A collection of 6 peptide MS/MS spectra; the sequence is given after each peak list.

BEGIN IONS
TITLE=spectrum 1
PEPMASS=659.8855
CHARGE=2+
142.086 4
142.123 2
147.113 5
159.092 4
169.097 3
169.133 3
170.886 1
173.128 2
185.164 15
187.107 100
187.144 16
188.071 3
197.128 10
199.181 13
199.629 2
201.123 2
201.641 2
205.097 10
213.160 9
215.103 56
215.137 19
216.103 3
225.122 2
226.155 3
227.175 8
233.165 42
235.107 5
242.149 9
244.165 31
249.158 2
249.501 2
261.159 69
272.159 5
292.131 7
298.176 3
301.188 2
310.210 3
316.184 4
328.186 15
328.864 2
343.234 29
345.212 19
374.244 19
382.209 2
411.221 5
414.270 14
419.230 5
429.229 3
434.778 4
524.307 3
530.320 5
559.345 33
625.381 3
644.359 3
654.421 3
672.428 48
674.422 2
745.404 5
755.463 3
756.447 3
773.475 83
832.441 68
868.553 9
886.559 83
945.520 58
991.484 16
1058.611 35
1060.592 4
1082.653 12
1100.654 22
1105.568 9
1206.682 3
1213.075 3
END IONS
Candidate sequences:
1. LFILSTTEAPVK [highly likely]
Share of listed intensity explained: 31%
Residues the ladder does not order: L1-F2, T7-E8, P10-V11
Peak labels: y1+ (147.113) | y3+ (343.234) | y4+ (414.270) | y6+ (644.359) | y7+ (745.404) | y8+ (832.441) | y9+ (945.520) | y10+ (1058.611) | b2+ (261.159) | b3+ (374.244) | a2+ (233.165)

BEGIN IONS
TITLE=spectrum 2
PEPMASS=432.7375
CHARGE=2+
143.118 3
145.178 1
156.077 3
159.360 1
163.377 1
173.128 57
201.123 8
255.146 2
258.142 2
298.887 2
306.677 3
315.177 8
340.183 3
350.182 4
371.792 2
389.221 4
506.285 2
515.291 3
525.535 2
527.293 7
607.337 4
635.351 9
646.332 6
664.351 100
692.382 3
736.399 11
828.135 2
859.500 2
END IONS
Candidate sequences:
1. SLGTRPPH [almost certain]
Share of listed intensity explained: 77%
Residues the ladder does not order: none
Peak labels: y1+ (156.077) | y3+ (350.182) | y4+ (506.285) | y5+ (607.337) | y6+ (664.351) | y7++ (389.221) | b2+ (201.123) | b3+ (258.142) | b5+ (515.291) | b6++ (306.677) | a2+ (173.128) | int. GTR (315.177)

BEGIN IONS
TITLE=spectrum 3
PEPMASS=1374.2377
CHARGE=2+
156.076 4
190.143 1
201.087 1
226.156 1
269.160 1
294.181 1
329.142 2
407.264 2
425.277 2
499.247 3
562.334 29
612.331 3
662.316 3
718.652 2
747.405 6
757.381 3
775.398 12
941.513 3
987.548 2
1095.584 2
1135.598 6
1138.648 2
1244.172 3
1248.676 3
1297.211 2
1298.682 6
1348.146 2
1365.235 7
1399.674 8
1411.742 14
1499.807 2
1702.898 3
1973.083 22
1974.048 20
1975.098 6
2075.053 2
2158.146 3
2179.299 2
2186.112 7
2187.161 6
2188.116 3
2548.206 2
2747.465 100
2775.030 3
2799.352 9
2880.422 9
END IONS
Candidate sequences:
1. YPSGSVALPSQWLLIGHHELPPVLH [highly likely]
Share of listed intensity explained: 66%
Residues the ladder does not order: Y1-P2, S3-A7, P9-L14, G16-H17, H18-L20, P21-V23
Peak labels: y1+ (156.076) | y2+ (269.160) | y5+ (562.334) | y8+ (941.513) | y10+ (1135.598) | y11+ (1248.676) | y17+ (1973.083) | y23++ (1244.172) | b7+ (662.316) | b8+ (775.398) | b14+ (1499.807) | b20+ (2186.112) | b8-H2O+ (757.381) | a8+ (747.405) | a20+ (2158.146) | p-H2O++ (1365.235) | p+ (2747.465) | int. PPV (294.181) | int. PSGS (329.142) | int. LPPV (407.264) | int. PSGSVA (499.247)

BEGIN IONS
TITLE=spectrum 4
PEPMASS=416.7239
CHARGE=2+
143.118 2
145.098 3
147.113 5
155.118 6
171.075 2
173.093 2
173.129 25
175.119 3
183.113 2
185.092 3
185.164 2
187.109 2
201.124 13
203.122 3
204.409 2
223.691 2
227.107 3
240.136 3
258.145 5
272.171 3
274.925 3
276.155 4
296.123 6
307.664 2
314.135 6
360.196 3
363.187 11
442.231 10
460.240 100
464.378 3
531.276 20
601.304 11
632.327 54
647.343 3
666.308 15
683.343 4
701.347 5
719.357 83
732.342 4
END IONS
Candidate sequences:
1. LSTAPSEK [almost certain]
Share of listed intensity explained: 82%
Residues the ladder does not order: none
Peak labels: y1+ (147.113) | y2+ (276.155) | y3+ (363.187) | y4+ (460.240) | y5+ (531.276) | y6+ (632.327) | y7+ (719.357) | b2+ (201.124) | y2-H2O+ (258.145) | y4-H2O+ (442.231) | y6-H2O++ (307.664) | y7-H2O+ (701.347) | b2-H2O+ (183.113) | a2+ (173.129) | int. TA-CO (145.098) | int. TA (173.093) | int. PS (185.092) | int. PSE-H2O (296.123) | int. PSE (314.135)

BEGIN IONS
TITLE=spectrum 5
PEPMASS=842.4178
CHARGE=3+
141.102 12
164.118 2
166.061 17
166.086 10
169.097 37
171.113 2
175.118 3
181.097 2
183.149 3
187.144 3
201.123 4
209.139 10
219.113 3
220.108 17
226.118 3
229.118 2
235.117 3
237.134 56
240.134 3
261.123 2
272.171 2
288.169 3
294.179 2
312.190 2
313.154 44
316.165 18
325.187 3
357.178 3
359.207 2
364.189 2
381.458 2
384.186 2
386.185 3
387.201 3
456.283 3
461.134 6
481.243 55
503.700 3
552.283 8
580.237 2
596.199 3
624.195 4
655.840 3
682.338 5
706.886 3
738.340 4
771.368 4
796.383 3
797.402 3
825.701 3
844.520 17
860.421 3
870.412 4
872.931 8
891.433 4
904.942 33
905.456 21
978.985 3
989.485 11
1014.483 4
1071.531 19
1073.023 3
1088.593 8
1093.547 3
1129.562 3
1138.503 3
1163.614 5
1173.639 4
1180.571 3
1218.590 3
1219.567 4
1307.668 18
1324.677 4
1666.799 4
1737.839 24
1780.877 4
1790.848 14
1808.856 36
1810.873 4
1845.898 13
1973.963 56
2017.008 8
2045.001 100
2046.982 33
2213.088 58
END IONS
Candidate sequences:
1. VHPTLGSGTAETRPPENTQAPAFF [highly likely]
Share of listed intensity explained: 59%
Residues the ladder does not order: V1-H2, P3-R13, P14-N17
Peak labels: y1+ (166.086) | y2+ (313.154) | y4+ (481.243) | y5+ (552.283) | b2+ (237.134) | b13+ (1307.668) | b17++ (872.931) | b18+ (1845.898) | b19+ (1973.963) | b20+ (2045.001) | b21++ (1071.531) | b22+ (2213.088) | b23++ (1180.571) | b20-NH3++ (1014.483) | a2+ (209.139) | a20+ (2017.008) | int. AP-CO (141.102) | int. AP (169.097) | int. LG (171.113) | int. AF (219.113) | int. HP (235.117) | int. APA (240.134) | int. PTL-H2O (294.179) | int. PTL (312.190) | int. PAF (316.165) | int. ETR (387.201)

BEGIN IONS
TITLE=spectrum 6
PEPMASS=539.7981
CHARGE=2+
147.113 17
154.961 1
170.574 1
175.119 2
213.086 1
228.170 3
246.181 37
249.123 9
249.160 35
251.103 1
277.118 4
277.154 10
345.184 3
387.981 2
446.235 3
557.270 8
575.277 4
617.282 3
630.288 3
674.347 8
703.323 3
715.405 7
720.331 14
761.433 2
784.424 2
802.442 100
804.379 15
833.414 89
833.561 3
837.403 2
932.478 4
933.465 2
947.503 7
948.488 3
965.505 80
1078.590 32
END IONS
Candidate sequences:
1. IYSTRPDVK [almost certain]
Share of listed intensity explained: 82%
Residues the ladder does not order: T4-D7
Peak labels: y1+ (147.113) | y2+ (246.181) | y6+ (715.405) | y7+ (802.442) | y8+ (965.505) | b2+ (277.154) | b7+ (833.414) | b8+ (932.478) | y2-H2O+ (228.170) | y7-H2O+ (784.424) | y8-H2O+ (947.503) | y8-NH3+ (948.488) | a2+ (249.160) | p+ (1078.590) | int. PD (213.086) | int. YS (251.103)

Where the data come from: Species: Homo sapiens. For digestion, trypsin was used. Measured on Q Exactive. These are deconvoluted peaks, so an ion of higher charge, the precursor included, can appear at its 1+ m/z.